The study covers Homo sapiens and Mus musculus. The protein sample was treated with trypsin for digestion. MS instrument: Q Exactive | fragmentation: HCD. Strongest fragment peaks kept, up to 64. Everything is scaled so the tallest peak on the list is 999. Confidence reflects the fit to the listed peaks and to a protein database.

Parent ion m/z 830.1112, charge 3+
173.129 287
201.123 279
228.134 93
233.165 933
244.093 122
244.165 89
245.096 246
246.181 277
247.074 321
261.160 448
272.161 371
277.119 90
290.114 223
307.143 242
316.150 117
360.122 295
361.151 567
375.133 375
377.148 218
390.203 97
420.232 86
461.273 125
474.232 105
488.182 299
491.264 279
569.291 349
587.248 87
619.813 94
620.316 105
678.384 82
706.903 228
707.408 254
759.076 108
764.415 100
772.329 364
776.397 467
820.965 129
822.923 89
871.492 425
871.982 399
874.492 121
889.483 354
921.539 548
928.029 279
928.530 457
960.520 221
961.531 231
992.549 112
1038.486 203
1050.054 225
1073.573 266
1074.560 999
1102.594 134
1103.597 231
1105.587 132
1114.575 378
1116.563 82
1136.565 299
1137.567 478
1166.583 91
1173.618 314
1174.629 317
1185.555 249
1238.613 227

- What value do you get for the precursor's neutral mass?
  That works out to 2487.312 Da: (m/z − 1.00728) × 3.

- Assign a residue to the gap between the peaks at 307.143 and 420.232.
  A residue mass of 113.084, that of leucine or isoleucine (L/I), matches the observed gap of 113.089.

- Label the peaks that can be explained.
  307.143 y2, 420.232 y3, 491.264 y4, 928.530 y8, 706.903 y12++, 764.415 y13++, 820.965 y14++, 871.492 y15++, 928.029 y16++, 992.549 y17++, 1050.054 y18++, 1114.575 y19++, 261.160 b2, 390.203 b3, 290.114 y2-NH3, 474.232 y4-NH3, 1105.587 y19-H2O++, 233.165 a2, 707.408 y12++ iso1

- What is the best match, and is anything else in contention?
    LFEDELTLDNLTRPQLVALC[Carbamidomethyl]K	99%

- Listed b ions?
  b2 and b3.

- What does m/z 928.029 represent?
  The ion y16++ accounts for m/z 928.029: the last 16 residues (LTLDNLTRPQLVALCK), charge 2+.